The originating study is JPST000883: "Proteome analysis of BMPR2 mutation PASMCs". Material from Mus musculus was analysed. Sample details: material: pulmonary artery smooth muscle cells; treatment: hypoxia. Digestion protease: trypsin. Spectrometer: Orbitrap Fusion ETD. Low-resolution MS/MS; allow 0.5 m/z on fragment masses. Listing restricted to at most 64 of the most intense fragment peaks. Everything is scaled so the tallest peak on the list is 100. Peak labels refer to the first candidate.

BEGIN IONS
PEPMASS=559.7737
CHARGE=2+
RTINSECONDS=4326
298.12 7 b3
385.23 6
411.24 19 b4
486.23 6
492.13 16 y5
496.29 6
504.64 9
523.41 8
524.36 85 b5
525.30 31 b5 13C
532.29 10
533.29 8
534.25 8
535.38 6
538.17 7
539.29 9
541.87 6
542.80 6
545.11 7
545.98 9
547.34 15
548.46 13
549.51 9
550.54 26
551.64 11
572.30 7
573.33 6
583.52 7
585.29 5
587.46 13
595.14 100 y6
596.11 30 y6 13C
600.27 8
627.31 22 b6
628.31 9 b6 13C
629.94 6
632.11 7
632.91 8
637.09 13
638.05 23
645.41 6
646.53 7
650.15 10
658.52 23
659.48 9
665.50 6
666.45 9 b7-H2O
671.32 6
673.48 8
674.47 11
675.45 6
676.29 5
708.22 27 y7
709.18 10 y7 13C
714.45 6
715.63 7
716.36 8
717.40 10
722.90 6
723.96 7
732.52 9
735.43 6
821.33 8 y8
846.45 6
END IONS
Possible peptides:
  ALLLLCGGEDD, 0.55
  anything else, 0.45
Measured neutral mass: 1117.533 Da